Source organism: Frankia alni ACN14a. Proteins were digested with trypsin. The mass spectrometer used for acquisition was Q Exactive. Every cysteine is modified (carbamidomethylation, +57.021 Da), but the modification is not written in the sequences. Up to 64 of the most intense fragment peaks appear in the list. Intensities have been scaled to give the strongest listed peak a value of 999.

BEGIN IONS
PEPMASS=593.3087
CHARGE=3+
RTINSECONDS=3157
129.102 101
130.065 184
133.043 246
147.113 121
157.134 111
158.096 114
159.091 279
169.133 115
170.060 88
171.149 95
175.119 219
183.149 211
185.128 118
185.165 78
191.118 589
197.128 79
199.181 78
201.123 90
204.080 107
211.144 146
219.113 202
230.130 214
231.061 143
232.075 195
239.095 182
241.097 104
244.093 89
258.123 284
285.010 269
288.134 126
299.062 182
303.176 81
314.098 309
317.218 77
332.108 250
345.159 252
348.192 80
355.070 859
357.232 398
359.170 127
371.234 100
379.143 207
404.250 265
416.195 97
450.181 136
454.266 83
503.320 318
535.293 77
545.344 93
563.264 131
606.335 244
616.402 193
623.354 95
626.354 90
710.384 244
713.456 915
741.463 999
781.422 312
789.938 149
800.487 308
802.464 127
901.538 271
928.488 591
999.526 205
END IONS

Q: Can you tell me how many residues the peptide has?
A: Number of residues: 18.

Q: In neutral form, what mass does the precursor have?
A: The calculation (m/z − 1.00728) × 3 returns 1776.904 Da.

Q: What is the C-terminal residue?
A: The residue is lysine (K).

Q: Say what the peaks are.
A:
y1 +K: 147.113
y3 +GI: 317.218
y4 +S: 404.250
y5 +V: 503.320
y6 +I: 616.402
y7 +P: 713.456
y7^2: 357.232
y8 +S: 800.487
y9 +T: 901.538
b2 +AF: 219.113
b3 +C: 379.143
b4 +A: 450.181
b5 +L: 563.264
y1-H2O: 129.102
a2: 191.118
int ADG: 244.093
int CAL: 345.159
int CALA: 416.195
int PIVSG: 454.266
immonium C(cam): 133.043

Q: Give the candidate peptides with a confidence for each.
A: AFCALADGATSPIVSGIK
ID confidence: 99%